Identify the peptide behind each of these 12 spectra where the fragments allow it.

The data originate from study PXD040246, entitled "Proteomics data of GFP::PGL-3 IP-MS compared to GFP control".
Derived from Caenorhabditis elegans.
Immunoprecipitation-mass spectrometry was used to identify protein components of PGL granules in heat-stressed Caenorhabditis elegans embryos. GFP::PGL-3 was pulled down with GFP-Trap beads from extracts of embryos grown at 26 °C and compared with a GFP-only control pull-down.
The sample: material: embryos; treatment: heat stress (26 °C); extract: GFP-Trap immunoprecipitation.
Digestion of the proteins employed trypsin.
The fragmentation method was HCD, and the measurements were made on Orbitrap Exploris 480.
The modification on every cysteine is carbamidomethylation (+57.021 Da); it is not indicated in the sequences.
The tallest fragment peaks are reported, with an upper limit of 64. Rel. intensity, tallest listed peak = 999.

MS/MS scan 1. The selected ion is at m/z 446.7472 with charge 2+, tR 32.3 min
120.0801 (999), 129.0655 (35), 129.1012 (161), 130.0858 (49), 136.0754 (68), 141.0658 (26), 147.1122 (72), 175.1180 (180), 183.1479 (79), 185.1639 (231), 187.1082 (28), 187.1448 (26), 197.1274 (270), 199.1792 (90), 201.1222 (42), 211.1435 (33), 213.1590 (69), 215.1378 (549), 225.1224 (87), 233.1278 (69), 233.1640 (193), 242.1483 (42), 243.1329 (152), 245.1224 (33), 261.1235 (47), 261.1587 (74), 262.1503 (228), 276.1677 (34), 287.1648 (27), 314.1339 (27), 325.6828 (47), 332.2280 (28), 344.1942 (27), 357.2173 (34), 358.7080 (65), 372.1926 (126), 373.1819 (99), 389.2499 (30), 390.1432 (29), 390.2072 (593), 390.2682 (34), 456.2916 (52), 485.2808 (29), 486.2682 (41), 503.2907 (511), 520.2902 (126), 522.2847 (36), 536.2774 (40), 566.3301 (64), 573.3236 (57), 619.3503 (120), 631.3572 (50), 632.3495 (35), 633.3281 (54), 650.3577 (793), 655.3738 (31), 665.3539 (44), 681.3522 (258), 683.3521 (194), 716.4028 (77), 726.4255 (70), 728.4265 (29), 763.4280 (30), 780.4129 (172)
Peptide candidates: {"ELFLQSR": 0.99}
Mods: none
Chemical formula: C40H65N11O12
Error: -1.8 ppm
Bonds covered: 5 of 6
Taxon: Caenorhabditis elegans
Precursor neutral mass: 891.480 Da
Fragment matches:
175.12,y1+
262.15,y2+
650.36,y5+
325.68,y5++
243.13,b2+
390.21,b3+
503.29,b4+
245.12,y2-NH3+
373.18,y3-NH3+
486.27,y4-NH3+
632.35,y5-H2O+
633.33,y5-NH3+
225.12,b2-H2O+
372.19,b3-H2O+
485.28,b4-H2O+
215.14,a2+
233.16,int(LF-CO)
242.15,int(LQ)
261.16,int(LF)
120.08,immonium F

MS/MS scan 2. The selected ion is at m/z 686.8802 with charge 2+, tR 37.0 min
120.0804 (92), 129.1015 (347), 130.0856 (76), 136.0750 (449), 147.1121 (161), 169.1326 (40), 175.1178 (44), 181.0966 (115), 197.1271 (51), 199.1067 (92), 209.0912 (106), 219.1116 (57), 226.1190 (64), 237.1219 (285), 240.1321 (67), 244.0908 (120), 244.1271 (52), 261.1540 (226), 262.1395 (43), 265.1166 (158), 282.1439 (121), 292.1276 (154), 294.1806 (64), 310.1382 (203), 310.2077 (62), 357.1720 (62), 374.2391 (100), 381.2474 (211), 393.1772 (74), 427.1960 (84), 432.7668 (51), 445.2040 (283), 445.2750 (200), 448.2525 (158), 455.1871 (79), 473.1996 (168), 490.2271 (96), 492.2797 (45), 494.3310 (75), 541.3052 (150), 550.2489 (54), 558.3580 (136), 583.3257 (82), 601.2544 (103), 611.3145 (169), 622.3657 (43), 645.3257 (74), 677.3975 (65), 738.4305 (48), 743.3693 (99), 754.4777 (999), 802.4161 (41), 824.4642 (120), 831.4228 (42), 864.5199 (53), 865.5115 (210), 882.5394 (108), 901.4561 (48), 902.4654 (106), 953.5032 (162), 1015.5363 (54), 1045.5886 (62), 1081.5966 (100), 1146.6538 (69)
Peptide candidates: {"EPTYQPVIAINK": 0.99}
Mods: none
Chemical formula: C63H101N15O19
Error: +4.4 ppm
Bonds covered: 9 of 11
Taxon: Caenorhabditis elegans
Precursor neutral mass: 1371.746 Da
Fragment matches:
147.11,y1+
261.15,y2+
374.24,y3+
445.28,y4+
558.36,y5+
754.48,y7+
882.54,y8+
1045.59,y9+
1146.65,y10+
129.10,y1-H2O+
130.09,y1-NH3+
244.13,y2-NH3+
865.51,y8-NH3+
209.09,b2-H2O+
310.14,b3-H2O+
473.20,b4-H2O+
601.25,b5-H2O+
199.11,a2+
169.13,int(PV-CO)
197.13,int(PV)
226.12,int(QP)
237.12,int(TY-CO)
265.12,int(TY)
292.13,int(YQ)
381.25,int(PVIA)
393.18,int(TYQ)
490.23,int(PTYQ)
494.33,int(PVIAI)
136.08,immonium Y

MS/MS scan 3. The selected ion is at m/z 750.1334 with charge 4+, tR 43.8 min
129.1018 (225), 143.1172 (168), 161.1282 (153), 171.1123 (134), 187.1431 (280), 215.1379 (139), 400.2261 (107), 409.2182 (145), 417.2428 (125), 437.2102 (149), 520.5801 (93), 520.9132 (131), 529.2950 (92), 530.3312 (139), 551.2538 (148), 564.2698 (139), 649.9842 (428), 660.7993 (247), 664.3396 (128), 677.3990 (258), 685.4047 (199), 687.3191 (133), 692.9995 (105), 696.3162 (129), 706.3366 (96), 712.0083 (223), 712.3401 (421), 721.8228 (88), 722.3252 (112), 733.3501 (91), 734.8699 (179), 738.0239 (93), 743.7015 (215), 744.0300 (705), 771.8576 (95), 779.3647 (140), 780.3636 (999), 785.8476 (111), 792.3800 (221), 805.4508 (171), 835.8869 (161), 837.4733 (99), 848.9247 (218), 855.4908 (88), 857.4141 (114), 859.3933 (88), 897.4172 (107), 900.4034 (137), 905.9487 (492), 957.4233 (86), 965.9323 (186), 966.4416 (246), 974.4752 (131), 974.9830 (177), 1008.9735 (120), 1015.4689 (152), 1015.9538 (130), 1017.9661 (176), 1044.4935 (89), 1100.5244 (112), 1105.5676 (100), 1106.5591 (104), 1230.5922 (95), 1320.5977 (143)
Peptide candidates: {"TLTAAALGVGLVDQQPAAPNHDGSANQPQR": 0.90}
Mods: none
Chemical formula: C126H205N41O44
Error: -0.6 ppm
Bonds covered: 11 of 29
Taxon: Caenorhabditis elegans
Precursor neutral mass: 2996.504 Da
Fragment matches:
400.23,y3+
857.41,y8+
1320.60,y12+
660.80,y12++
696.32,y13++
780.36,y15++
520.58,y15+++
965.93,y18++
1015.47,y19++
1100.52,y21++
215.14,b2+
529.30,b6+
855.49,b10+
687.32,y13-H2O++
771.86,y15-NH3++
835.89,y16-NH3++
957.42,y18-NH3++
837.47,b10-H2O+
187.14,a2+
520.91,y15+++ isotope
966.44,y18++ isotope

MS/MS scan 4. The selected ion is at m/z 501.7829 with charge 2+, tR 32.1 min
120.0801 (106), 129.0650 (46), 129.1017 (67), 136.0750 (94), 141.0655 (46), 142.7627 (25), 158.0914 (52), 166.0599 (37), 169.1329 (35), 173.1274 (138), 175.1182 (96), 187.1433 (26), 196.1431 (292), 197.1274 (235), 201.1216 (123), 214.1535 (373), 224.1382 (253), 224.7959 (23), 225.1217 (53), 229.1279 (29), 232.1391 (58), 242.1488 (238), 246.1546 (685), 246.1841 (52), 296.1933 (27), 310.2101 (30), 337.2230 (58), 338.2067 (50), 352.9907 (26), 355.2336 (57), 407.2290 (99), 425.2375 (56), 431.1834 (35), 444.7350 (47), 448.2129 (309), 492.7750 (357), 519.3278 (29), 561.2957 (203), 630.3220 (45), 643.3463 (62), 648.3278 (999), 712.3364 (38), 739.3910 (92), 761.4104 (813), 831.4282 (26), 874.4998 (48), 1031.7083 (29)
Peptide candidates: {"QLISISDAR": 0.99}
Mods: none
Chemical formula: C42H75N13O15
Error: +0.7 ppm
Bonds covered: 7 of 8
Taxon: Caenorhabditis elegans
Precursor neutral mass: 1001.551 Da
Fragment matches:
175.12,y1+
246.15,y2+
448.21,y4+
561.30,y5+
648.33,y6+
761.41,y7+
874.50,y8+
242.15,b2+
355.23,b3+
158.09,y1-NH3+
229.13,y2-NH3+
431.18,y4-NH3+
630.32,y6-H2O+
224.14,b2-H2O+
225.12,b2-NH3+
337.22,b3-H2O+
338.21,b3-NH3+
425.24,b4-NH3+
739.39,b7-H2O+
214.15,a2+
492.78,prec-H2O++
173.13,int(IS-CO)
201.12,int(IS)

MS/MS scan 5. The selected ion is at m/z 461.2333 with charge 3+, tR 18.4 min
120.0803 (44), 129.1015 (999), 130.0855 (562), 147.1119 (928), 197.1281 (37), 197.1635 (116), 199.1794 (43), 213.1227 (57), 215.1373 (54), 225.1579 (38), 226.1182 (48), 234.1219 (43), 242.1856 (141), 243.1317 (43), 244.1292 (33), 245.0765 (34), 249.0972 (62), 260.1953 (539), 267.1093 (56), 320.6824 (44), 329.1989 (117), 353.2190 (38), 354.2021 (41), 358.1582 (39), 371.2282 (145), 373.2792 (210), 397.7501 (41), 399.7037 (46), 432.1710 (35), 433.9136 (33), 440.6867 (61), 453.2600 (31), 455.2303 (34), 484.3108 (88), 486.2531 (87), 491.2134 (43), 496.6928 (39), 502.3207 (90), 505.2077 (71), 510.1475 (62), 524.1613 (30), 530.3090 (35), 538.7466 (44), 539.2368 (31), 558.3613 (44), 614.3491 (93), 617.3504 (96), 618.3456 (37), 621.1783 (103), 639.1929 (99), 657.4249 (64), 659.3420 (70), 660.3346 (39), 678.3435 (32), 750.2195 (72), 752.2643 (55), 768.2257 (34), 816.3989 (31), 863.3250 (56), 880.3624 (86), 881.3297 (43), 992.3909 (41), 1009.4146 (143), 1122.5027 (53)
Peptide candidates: {"SSWM[Oxidation]ERSEILK": 0.75, "other": 0.25}
Precursor neutral mass: 1380.678 Da
Fragment matches:
147.11,y1+
260.20,y2+
373.28,y3+
502.32,y4+
880.36,b7+
440.69,b7++
1009.41,b8+
505.21,b8++
1122.50,b9+
129.10,y1-H2O+
130.09,y1-NH3+
242.19,y2-H2O+
484.31,y4-H2O+
863.33,b7-NH3+
432.17,b7-NH3++
992.39,b8-NH3+
496.69,b8-NH3++
455.23,prec-H2O+++
215.14,int(EI-CO)
243.13,int(EI)

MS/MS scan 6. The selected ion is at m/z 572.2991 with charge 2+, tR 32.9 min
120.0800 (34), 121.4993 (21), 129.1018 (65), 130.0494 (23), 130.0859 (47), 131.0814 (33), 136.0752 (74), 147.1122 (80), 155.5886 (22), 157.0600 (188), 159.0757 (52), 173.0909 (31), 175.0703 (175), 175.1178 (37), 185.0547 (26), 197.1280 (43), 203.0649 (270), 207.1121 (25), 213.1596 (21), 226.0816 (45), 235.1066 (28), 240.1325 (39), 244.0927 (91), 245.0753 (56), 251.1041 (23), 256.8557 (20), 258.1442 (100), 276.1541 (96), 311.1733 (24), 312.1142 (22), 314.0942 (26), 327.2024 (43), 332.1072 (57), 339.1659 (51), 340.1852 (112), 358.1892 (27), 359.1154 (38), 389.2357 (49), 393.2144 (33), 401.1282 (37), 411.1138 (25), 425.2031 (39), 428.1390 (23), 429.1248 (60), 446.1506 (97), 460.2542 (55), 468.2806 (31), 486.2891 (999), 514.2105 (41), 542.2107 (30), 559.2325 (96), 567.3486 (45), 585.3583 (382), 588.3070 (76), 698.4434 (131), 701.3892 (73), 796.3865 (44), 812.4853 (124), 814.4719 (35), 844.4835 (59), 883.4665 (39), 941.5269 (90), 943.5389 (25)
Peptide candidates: {"SDENLVPLEK": 0.99}
Mods: none
Chemical formula: C49H82N12O19
Error: +1.5 ppm
Bonds covered: 8 of 9
Taxon: Caenorhabditis elegans
Precursor neutral mass: 1142.584 Da
Fragment matches:
147.11,y1+
276.15,y2+
389.24,y3+
486.29,y4+
585.36,y5+
698.44,y6+
812.49,y7+
941.53,y8+
203.06,b2+
332.11,b3+
446.15,b4+
559.23,b5+
129.10,y1-H2O+
130.09,y1-NH3+
258.14,y2-H2O+
468.28,y4-H2O+
567.35,y5-H2O+
185.05,b2-H2O+
314.09,b3-H2O+
428.14,b4-H2O+
429.12,b4-NH3+
542.21,b5-NH3+
175.07,a2+
197.13,int(VP)
213.16,int(LV)
226.08,int(EN-H2O)
244.09,int(EN)
245.08,int(DE)
327.20,int(NLV)
340.19,int(PLE)
359.12,int(DEN)

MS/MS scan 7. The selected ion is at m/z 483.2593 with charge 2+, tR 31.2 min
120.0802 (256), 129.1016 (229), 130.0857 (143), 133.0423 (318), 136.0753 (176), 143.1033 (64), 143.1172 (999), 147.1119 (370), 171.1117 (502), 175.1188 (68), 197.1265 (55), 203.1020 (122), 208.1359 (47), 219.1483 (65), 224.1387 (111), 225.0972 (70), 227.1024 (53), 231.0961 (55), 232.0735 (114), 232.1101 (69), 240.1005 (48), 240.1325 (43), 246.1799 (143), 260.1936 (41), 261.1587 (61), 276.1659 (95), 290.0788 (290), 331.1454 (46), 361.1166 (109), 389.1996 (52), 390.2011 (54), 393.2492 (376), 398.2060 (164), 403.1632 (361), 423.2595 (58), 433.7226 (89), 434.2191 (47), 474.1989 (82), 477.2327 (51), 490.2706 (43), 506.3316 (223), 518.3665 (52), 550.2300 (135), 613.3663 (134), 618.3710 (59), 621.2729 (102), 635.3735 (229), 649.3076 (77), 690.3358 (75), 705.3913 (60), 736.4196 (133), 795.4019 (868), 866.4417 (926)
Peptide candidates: {"VACEIFVK": 0.99}
Mods: only the fixed ones
Chemical formula: C44H72N10O12S
Error: -1.2 ppm
Bonds covered: 7 of 7
Taxon: Caenorhabditis elegans
Precursor neutral mass: 964.504 Da
Fragment matches:
147.11,y1+
246.18,y2+
393.25,y3+
506.33,y4+
635.37,y5+
795.40,y6+
398.21,y6++
866.44,y7+
433.72,y7++
171.11,b2+
331.15,b3+
129.10,y1-H2O+
130.09,y1-NH3+
389.20,y6-H2O++
143.12,a2+
232.07,int(AC)
261.16,int(IF)
290.08,int(CE)
361.12,int(ACE)
390.20,int(EIF)
403.16,int(CEI)
474.20,int(ACEI)
550.23,int(CEIF)
120.08,immonium F
133.04,immonium C(cam)

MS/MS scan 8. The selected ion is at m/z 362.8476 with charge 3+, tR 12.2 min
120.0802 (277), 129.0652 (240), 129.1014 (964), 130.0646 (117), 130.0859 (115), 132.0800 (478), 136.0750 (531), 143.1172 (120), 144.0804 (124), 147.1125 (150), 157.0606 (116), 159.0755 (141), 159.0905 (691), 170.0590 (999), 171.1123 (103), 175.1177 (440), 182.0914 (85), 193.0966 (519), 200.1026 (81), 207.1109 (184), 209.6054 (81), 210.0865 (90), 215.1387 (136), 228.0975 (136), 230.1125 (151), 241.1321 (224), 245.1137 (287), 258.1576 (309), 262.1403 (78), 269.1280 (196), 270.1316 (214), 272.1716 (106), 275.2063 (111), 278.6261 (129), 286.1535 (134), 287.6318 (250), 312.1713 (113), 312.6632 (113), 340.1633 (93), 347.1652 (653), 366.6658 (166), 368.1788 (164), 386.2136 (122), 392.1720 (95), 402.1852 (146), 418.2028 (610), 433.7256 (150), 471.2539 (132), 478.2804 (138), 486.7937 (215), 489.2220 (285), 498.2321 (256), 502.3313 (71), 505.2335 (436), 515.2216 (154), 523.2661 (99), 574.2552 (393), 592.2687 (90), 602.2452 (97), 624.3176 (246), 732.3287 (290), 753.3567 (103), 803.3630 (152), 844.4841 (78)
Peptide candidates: {"GYIETHNPR": 0.99}
Mods: none
Chemical formula: C47H71N15O15
Error: -4.1 ppm
Bonds covered: 7 of 8
Taxon: Caenorhabditis elegans
Precursor neutral mass: 1085.521 Da
Fragment matches:
175.12,y1+
272.17,y2+
386.21,y3+
523.27,y4+
262.14,y4++
624.32,y5+
312.66,y5++
753.36,y6+
433.73,y7++
368.18,y6-H2O++
193.10,a2+
136.08,immonium Y

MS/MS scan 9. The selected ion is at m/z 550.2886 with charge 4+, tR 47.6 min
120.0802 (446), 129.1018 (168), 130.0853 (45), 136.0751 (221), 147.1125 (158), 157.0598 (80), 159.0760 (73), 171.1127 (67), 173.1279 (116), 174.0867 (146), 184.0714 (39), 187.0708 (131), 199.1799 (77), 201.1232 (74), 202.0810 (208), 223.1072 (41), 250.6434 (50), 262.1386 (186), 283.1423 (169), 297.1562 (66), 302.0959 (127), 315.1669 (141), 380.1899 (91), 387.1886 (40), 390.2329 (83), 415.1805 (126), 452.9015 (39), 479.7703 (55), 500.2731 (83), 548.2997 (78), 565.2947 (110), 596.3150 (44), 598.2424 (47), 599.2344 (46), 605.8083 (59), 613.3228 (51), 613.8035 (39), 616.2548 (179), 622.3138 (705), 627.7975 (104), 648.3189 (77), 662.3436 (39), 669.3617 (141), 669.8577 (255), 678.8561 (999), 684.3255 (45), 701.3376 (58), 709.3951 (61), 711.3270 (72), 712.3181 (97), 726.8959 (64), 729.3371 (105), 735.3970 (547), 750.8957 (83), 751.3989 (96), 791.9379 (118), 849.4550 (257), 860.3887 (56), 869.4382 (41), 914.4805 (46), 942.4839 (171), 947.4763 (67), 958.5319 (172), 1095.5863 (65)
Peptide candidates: {"NSLGEDILLNLRPDEEKDK": 0.99}
Mods: none
Chemical formula: C93H156N26O35
Error: +1.2 ppm
Bonds covered: 13 of 18
Taxon: Caenorhabditis elegans
Precursor neutral mass: 2197.125 Da
Fragment matches:
147.11,y1+
262.14,y2+
390.23,y3+
648.32,y5+
860.39,y7+
565.29,y9++
622.31,y10++
678.86,y11++
452.90,y11+++
735.40,y12++
791.94,y13++
849.46,y14++
942.48,y16++
202.08,b2+
315.17,b3+
616.25,b6+
729.34,b7+
129.10,y1-H2O+
130.09,y1-NH3+
613.80,y10-NH3++
669.86,y11-H2O++
184.07,b2-H2O+
297.16,b3-H2O+
598.24,b6-H2O+
711.33,b7-H2O+
712.32,b7-NH3+
709.40,b13-H2O++
174.09,a2+
159.08,int(GE-CO)
171.11,int(LG)
173.13,int(SL-CO)
187.07,int(GE)
201.12,int(SL)
302.10,int(GED)
387.19,int(EEK)
415.18,int(LGED)

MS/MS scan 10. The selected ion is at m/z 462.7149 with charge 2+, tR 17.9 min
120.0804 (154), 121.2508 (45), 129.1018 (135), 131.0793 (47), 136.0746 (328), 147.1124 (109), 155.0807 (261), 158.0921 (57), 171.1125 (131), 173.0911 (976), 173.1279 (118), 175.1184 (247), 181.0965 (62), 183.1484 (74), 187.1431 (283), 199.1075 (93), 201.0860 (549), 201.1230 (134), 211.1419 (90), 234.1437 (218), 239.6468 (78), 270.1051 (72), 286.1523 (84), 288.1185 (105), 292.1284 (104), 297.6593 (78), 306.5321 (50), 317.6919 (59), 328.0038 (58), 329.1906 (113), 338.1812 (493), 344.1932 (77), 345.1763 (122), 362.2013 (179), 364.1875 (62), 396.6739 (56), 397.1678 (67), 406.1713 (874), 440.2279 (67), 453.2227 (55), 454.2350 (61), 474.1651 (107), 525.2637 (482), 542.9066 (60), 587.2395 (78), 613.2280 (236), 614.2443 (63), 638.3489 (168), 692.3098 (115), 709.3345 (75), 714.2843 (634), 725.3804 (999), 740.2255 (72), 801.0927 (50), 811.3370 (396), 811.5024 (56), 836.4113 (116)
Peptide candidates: {"LPTCDYR": 0.95}
Mods: only the fixed ones
Chemical formula: C39H61N11O13S
Error: -2.0 ppm
Bonds covered: 5 of 6
Taxon: Caenorhabditis elegans
Precursor neutral mass: 923.415 Da
Fragment matches:
175.12,y1+
338.18,y2+
613.23,y4+
714.28,y5+
811.34,y6+
406.17,y6++
211.14,b2+
587.24,b5+
158.09,y1-NH3+
397.17,y6-H2O++
183.15,a2+
474.17,int(PTCD)
136.07,immonium Y

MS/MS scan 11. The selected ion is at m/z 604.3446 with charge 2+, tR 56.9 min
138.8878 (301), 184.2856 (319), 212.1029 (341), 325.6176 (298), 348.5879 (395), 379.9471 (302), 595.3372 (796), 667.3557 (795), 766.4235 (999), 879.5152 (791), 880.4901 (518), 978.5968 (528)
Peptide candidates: {"QTVIVMFLTR": 0.90}
Mods: none
Chemical formula: C55H94N14O14S
Error: -4.0 ppm
Bonds covered: 4 of 9
Taxon: Caenorhabditis elegans
Precursor neutral mass: 1206.675 Da
Fragment matches:
667.36,y5+
766.42,y6+
879.52,y7+
978.60,y8+
212.10,b2-H2O+
595.34,prec-H2O++

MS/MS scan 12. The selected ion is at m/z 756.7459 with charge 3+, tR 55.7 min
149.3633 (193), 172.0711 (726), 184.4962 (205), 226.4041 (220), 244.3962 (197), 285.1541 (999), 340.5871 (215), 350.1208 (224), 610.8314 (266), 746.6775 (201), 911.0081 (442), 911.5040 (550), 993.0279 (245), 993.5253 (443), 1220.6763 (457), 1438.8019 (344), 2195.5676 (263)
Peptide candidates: {"NGIYPLTAFAPLAHQPSTTLR": 0.90}
Mods: none
Chemical formula: C104H162N28O29
Error: +4.2 ppm
Bonds covered: 5 of 20
Taxon: Caenorhabditis elegans
Precursor neutral mass: 2267.216 Da
Fragment matches:
1220.68,y11+
610.83,y11++
1438.80,y13+
911.01,y17++
172.07,b2+
285.15,b3+
993.53,y9-NH3+
911.50,y17++ isotope